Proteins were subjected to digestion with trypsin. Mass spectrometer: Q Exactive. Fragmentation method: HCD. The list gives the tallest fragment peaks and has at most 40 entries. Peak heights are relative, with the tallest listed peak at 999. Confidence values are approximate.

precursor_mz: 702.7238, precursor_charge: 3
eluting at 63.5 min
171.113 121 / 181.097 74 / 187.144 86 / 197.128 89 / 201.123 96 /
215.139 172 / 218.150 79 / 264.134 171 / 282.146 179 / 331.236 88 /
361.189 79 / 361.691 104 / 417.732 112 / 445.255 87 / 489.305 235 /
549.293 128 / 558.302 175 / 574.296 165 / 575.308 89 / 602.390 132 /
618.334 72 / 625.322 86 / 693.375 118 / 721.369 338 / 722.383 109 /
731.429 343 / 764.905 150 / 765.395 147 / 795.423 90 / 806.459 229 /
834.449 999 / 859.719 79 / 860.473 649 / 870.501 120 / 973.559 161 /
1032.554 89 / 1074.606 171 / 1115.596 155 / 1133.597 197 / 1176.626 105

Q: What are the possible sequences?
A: PPLHEFLPTTLEEISALAK
Estimated confidence: 99%

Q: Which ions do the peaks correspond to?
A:
834.449: b7
860.473: y8
731.429: y7
721.369: b6
489.305: y5
806.459: a7
1133.597: b10
558.302: b10-H2O^2+
215.139: int. TL
1074.606: y10
574.296: b5
973.559: y9
1115.596: b10-H2O
602.390: y6
693.375: a6
417.732: b7^2+
201.123: y2-NH3
197.128: int. TL-H2O
1032.554: b9
331.236: y3
445.255: b4
187.144: int. TL-CO
218.150: y2
361.189: b6^2+

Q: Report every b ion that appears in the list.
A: b4, b5, b6, b7, b9 and b10.

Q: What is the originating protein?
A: Pyruvate, phosphate dikinase (ppdK, B0MAG9, Anaerostipes caccae), residues 621 to 639.

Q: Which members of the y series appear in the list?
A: y2, y3, y5, y6, y7, y8, y9 and y10.